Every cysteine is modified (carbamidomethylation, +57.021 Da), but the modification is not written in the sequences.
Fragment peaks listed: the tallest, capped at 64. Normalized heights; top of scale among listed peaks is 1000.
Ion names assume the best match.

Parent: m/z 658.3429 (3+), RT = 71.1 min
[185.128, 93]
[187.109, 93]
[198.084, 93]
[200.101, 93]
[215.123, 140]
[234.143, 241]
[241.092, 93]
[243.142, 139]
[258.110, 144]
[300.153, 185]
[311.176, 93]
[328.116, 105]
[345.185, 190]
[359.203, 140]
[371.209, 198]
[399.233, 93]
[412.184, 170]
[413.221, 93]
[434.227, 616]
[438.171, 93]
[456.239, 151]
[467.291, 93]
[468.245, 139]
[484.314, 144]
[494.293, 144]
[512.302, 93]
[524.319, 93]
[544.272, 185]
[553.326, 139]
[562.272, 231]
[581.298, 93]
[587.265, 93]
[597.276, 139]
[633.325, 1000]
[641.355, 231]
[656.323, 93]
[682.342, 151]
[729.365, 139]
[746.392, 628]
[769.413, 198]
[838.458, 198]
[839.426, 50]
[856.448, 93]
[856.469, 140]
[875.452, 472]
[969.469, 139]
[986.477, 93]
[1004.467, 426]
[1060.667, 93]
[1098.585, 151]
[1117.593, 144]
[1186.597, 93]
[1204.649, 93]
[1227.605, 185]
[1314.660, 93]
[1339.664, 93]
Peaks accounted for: y2 234.14, y4 434.23, y5 562.27, y6 633.33, y7 746.39, y8 875.45, y10 1117.59, b2 185.13, b3 300.15, b4 399.23, b5 512.30, b6 641.36, b7 769.41, b8 856.45, b10 1098.59, b11 1227.61, y3-H2O 345.19, y5-H2O 544.27, y7-NH3 729.37, y9-H2O 986.48, y11-H2O 1186.60, y12-H2O 1314.66, b5-H2O 494.29, b8-NH3 839.43, a5 484.31, int(EQ) 258.11
Top hit: LADVLEQSLEELAQAESK 0.99
Elemental formula: C84H141N21O33
Theoretical neutral mass: 1972.0001 Da
Share of listed intensity explained: 60%
Backbone bonds with an ion: 13 of 17
Source protein: 2-aminomuconic semialdehyde dehydrogenase (Aldh8a1, Q8BH00)
Precursor neutral mass: 1972.007 Da
Order not fixed by the main ion series: L1-A2, L9-E10, A15-E16, S17-K18

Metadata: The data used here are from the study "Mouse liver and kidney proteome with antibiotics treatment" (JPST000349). The biological material was derived from Mus musculus. Conditions of this sample: material: kidney. Protease used: trypsin. The instrument in this experiment was TripleTOF 5600.